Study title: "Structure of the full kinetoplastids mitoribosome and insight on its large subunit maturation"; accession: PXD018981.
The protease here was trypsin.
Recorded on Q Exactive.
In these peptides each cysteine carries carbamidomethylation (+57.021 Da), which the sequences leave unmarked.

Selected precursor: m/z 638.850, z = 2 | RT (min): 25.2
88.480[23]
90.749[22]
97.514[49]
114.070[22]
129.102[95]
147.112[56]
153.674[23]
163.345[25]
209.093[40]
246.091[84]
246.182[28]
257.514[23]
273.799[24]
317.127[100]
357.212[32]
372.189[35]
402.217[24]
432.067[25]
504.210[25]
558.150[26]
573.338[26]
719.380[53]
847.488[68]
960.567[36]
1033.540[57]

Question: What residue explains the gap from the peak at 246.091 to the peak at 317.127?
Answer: The gap equals 71.036 and corresponds to alanine (A), which has a residue mass of 71.037.

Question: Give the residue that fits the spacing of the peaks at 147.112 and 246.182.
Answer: Gap: 99.070 | Match: valine (V) | Residue mass: 99.068

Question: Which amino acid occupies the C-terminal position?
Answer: Lysine, i.e. K.

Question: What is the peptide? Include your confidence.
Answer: MNAIKSEKEVK
Match probability: 99%
Other candidates: none found

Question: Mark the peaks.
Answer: 317.13 b3; 129.10 y1-H2O; 246.09 b2; 847.49 y7; 147.11 y1; 960.57 y8; 357.21 y3-H2O; 246.18 y2; 573.34 y10^2

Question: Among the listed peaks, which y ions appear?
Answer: y1, y2, y7, y8 and y10.